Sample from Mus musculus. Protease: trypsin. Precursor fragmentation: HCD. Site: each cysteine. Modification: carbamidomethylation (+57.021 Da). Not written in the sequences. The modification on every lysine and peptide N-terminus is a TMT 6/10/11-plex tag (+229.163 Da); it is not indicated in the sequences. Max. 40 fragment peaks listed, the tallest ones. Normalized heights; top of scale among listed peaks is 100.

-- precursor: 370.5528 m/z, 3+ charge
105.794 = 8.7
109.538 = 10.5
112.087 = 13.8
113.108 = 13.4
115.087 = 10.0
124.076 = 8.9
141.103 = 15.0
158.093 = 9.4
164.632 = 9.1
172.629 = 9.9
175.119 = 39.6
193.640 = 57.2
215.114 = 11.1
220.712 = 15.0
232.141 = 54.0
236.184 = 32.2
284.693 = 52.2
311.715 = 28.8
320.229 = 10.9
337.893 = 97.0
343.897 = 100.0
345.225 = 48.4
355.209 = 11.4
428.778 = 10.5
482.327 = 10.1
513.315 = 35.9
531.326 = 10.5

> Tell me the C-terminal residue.
The residue is arginine (R).

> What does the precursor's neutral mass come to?
1108.637 Da. Working: subtract the proton mass 1.00728 from the m/z, then multiply by 3.

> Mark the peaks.
y1 +R = 175.119, y2 +G = 232.141, y3 +L = 345.225, b1++ +R = 193.640, y1-NH3 = 158.093, y2-NH3 = 215.114, y5-H3PO4 = 513.315, b2-NH3 = 482.327, b3-H3PO4++ = 284.693, precursor-H3PO4+++ = 337.893, R-NH3 immonium = 112.087

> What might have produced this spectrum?
- RLS(ph)VLGR (probable, 95%)

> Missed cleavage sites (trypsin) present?
The enzyme failed to cut after R1, giving a count of 1.

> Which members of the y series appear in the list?
y1, y2 and y3.

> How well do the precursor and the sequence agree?
Calculated m/z 370.5513 implies an error of +4.0 ppm.